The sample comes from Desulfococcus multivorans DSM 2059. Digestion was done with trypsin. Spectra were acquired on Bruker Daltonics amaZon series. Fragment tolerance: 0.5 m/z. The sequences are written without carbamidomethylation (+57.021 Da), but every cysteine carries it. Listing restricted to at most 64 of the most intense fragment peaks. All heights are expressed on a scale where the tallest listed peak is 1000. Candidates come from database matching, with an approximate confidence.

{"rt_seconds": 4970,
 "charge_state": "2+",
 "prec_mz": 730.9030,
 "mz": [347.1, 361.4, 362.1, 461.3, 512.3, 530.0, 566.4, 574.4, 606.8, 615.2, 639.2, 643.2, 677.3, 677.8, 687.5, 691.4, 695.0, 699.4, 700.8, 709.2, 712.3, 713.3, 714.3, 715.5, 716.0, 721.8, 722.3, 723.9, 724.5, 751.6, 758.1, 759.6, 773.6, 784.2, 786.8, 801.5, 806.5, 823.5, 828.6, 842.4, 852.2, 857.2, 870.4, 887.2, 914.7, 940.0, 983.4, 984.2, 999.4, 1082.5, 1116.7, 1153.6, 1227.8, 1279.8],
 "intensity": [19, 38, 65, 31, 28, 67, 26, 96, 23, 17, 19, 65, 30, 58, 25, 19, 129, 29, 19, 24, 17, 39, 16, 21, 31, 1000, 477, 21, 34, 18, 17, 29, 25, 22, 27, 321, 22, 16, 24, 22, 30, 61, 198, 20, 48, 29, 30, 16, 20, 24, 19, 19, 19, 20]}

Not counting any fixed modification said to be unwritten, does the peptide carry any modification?
None.

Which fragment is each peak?
362.1 -> y4, 461.3 -> y5 +V, 574.4 -> y6 +I, 687.5 -> y7 +I, 801.5 -> y8 +N, 914.7 -> y9 +I, 530.0 -> b5-NH3, 643.2 -> b6-NH3, 870.4 -> b8-NH3, 983.4 -> b9-NH3, 1082.5 -> b10-NH3, 721.8 -> precursor-H2O++

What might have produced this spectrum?
QSESDINIIVAGSK (99%)

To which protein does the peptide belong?
Polyribonucleotide nucleotidyltransferase (pnp, S7UYB7), residues 169 to 182.